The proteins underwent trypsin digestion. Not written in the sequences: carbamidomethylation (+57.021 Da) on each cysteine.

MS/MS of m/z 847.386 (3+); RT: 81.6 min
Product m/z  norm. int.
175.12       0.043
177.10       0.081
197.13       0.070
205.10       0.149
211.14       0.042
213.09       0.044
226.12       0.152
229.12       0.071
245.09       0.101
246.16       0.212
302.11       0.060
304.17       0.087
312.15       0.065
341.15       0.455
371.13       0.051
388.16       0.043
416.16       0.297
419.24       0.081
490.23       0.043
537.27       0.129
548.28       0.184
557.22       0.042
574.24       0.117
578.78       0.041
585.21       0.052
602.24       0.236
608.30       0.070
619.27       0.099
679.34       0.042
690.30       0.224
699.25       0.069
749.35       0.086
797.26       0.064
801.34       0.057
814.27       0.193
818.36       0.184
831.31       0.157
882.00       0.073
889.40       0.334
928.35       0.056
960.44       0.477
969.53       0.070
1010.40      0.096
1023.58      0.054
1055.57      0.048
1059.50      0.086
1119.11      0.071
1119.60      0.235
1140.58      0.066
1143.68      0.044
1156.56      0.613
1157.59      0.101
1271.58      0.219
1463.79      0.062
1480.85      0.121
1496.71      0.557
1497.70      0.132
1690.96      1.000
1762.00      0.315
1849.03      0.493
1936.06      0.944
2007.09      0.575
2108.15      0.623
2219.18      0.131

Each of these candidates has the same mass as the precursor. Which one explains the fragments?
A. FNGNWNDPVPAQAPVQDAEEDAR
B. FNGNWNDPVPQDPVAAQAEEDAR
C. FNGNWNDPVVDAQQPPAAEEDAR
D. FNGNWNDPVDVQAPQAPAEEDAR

Candidate B, FNGNWNDPVPQDPVAAQAEEDAR. The b and y ions that match come to 6 for A, 13 for B, 6 for C and 6 for D.

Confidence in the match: 0.99
Interpreted peaks: y1 = 175.12 | b2-17 = 245.09 | y2 = 246.16 | b3-17 = 302.11 | internal-DPV = 312.15 | internal-PQD = 341.15 | b4-17 = 416.16 | y4 = 490.23 | internal-PVPQD = 537.27 | y11^2+ = 578.78 | b5-17 = 602.24 | internal-PQDPVA = 608.30 | b5 = 619.27 | y6 = 690.30 | y7-17 = 801.34 | y7 = 818.36 | b7-17 = 831.31 | y8 = 889.40 | b8-17 = 928.35 | y9 = 960.44 | y10 = 1059.50 | y11 = 1156.56 | y12 = 1271.58 | y14 = 1496.71
Probably co-isolated: GFVETASSAPLPLIPQRLDEFPR [z=3] - b2 = 205.10 | b3 = 304.17 | y3 = 419.24 | y4 = 548.28 | b12 = 1157.59 | y14 = 1690.96 | y15 = 1762.00 | y16 = 1849.03 | y17 = 1936.06 | y18 = 2007.09 | y19 = 2108.15